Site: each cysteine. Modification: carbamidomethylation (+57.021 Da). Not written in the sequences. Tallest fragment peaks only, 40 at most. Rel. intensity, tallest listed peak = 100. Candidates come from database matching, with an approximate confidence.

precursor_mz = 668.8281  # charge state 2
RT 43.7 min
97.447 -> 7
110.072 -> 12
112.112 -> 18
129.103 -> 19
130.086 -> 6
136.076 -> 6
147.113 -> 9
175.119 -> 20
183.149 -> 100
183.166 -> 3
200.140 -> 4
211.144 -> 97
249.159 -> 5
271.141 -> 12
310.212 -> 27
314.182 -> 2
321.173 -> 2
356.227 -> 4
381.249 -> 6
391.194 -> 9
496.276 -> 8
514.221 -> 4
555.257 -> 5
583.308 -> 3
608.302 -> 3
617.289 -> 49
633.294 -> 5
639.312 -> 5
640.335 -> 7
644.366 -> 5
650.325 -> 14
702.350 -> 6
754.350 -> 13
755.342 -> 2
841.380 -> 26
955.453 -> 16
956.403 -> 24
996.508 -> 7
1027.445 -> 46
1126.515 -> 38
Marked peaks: 175.12: y1 | 391.19: y3 | 617.29: y5 | 754.35: y6 | 841.38: y7 | 956.40: y8 | 1027.45: y9 | 514.22: y9++ | 1126.52: y10 | 211.14: b2 | 310.21: b3 | 381.25: b4 | 496.28: b5 | 583.31: b6 | 702.35: b7-H2O | 183.15: a2 | 110.07: imm(H)
Possible peptides:
#1 (+26)-ALVADSHPESER, fairly high, 85%
Precursor mass error: -0.2 ppm
Explained intensity: 75%
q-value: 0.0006
Source protein: Spectrin beta chain, non-erythrocytic 1 (Sptbn1, Q62261)
Location: 1657-1668
Measured neutral mass: 1335.642 Da
Residues whose order the peaks leave open: A1-L2, P8-E9, S10-E11

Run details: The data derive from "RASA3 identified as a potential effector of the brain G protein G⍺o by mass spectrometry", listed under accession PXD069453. The sample derives from Mus musculus. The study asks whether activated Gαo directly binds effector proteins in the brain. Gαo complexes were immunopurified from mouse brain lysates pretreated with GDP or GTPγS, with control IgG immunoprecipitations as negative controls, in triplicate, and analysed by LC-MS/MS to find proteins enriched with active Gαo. Conditions of this sample: material: whole brain lysate immunoprecipitate; treatment: anti-Gαo IP, GTPγS; dose: 100 µM nucleotide; extract: gel plug in-gel tryptic digest. The enzyme used for digestion was trypsin. The mass spectrometer used was Q Exactive Plus, with HCD as the fragmentation method.